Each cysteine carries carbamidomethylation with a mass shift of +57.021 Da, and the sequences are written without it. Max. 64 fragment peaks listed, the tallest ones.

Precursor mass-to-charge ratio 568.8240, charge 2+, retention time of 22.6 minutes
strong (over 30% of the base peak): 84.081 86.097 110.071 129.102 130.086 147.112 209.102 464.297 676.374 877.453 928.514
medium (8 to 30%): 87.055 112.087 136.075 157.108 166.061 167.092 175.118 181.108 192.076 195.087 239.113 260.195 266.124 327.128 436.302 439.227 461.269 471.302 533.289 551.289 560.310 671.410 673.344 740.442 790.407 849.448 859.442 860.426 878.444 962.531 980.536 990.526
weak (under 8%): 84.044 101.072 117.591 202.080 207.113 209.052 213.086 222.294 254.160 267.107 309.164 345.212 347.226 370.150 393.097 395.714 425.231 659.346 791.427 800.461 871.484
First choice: RPPIPDNSLK - very high, 99%
Protein match: Methylene-tetrahydrofolate reductase C-terminal-like domain-containing protein (NITMOv2_0677, A0A0K2G830)
Taxon: Nitrospira moscoviensis
Precursor neutral mass: 1135.633 Da
Peak identities:
imm K-NH3: 84.08
imm L/I: 86.10
imm N: 87.06
imm R-NH3: 112.09
y1-H2O: 129.10
y1-NH3: 130.09
y1: 147.11
int(NS): 202.08
int(PD): 213.09
b2: 254.16
y2: 260.20
int(PDN): 327.13
y3: 347.23
b7^2: 395.71
a4: 436.30
b8^2: 439.23
y4: 461.27
b4: 464.30
parent-NH3^2: 560.31
b6-NH3: 659.35
y6: 673.34
b6: 676.37
b7: 790.41
a8: 849.45
b8-H2O: 859.44
b8-NH3: 860.43
b8: 877.45
y9-H2O: 962.53
y9: 980.54
b9: 990.53

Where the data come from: The sample derives from Nitrospira moscoviensis. Proteolysis: trypsin. For these measurements the instrument was Q Exactive.